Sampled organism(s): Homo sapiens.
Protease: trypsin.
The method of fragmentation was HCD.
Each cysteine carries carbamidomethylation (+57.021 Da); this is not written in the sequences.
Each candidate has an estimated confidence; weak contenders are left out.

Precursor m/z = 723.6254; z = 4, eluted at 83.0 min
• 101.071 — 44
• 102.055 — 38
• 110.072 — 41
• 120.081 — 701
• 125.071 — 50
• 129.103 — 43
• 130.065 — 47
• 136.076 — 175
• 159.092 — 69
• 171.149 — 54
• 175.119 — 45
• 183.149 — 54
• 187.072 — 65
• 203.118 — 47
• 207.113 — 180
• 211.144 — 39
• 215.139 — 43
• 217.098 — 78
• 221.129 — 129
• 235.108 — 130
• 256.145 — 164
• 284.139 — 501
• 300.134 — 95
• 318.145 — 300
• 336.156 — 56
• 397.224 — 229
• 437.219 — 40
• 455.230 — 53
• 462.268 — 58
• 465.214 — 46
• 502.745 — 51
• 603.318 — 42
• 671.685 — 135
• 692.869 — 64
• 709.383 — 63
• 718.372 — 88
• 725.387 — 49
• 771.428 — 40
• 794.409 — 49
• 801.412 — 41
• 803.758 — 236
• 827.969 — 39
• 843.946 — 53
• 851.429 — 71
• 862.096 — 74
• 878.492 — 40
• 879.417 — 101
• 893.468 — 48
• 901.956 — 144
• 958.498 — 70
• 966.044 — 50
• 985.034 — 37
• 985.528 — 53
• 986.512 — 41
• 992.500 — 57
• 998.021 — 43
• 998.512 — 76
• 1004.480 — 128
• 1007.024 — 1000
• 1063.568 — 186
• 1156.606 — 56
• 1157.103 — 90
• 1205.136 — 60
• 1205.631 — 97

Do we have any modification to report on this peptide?
The answer is no.

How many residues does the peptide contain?
Residues: 25.

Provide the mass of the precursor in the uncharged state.
Subtract 1.00728 from the m/z and multiply the result by 4: 2890.472 Da.

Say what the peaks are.
- immonium E, 102.06
- immonium H, 110.07
- immonium F, 120.08
- immonium W, 159.09
- y1, 175.12
- int LP-CO, 183.15
- a2, 207.11
- int LP, 211.14
- int LT, 215.14
- b2-H2O, 217.10
- b2, 235.11
- int PW-CO, 256.15
- int PW, 284.14
- b3-H2O, 318.15
- b3, 336.16
- int PWL, 397.22
- y4, 462.27
- b4-H2O, 465.21
- b17³⁺, 671.69
- y12²⁺, 692.87
- y19³⁺, 709.38
- y21³⁺, 803.76
- y15²⁺, 851.43
- y8, 879.42
- y16²⁺, 901.96
- y17²⁺, 958.50
- y9, 992.50
- b17-H2O²⁺, 998.02
- b17-NH3²⁺, 998.51
- b17²⁺, 1007.02
- y19²⁺, 1063.57
- y20²⁺, 1156.61
- y20²⁺ isotope, 1157.10
- y21²⁺, 1205.14
- y21²⁺ isotope, 1205.63

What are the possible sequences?
FSTFPWLPLTTTDRHVLSSNESSLR [firm, 99%]

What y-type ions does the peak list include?
y1, y4, y8, y9, y12, y15, y16, y17, y19, y20 and y21.

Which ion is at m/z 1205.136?
m/z 1205.136 = y21²⁺; the last 21 residues (PWLPLTTTDRHVLSSNESSLR), charge 2+.

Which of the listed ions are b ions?
b2, b3 and b17.